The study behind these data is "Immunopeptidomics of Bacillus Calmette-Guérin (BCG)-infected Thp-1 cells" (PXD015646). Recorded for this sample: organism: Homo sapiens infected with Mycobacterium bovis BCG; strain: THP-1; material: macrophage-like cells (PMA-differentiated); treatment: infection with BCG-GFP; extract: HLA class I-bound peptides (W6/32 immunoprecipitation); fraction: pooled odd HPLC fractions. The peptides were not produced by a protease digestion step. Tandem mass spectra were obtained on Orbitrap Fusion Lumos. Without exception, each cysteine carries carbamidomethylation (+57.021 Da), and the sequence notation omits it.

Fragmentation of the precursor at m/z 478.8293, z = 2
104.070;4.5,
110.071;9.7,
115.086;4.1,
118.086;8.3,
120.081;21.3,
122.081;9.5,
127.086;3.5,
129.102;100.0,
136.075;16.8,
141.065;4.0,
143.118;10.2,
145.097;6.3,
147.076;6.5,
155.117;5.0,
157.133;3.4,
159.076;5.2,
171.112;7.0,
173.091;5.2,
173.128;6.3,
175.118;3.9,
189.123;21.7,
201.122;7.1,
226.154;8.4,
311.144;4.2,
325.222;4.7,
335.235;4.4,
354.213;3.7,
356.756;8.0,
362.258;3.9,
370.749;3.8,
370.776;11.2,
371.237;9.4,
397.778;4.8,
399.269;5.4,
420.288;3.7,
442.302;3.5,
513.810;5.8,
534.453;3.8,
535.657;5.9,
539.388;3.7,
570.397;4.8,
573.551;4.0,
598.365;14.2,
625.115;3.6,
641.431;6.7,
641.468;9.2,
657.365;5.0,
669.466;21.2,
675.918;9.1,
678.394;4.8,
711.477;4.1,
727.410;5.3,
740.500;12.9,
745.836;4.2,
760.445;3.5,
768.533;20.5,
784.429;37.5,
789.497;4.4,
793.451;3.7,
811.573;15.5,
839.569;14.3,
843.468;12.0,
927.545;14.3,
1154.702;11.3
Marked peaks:
* 118.086 = y1 +V
* 189.123 = y2 +A
* 570.397 = b5
* 669.466 = b6 +V
* 335.235 = b6 2+
* 768.533 = b7 +V
* 839.569 = b8 +A
* 420.288 = b8 2+
* 171.112 = y2-H2O
* 325.222 = b3-H2O
* 641.468 = a6
* 811.573 = a8
Leading candidate: KTLKVVVAV
Probability: 99%
Chemical formula: C45H85N11O11
Calculated mass: 955.6430 Da
Bond coverage: 4 of 8
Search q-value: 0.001
Measured neutral mass: 955.644 Da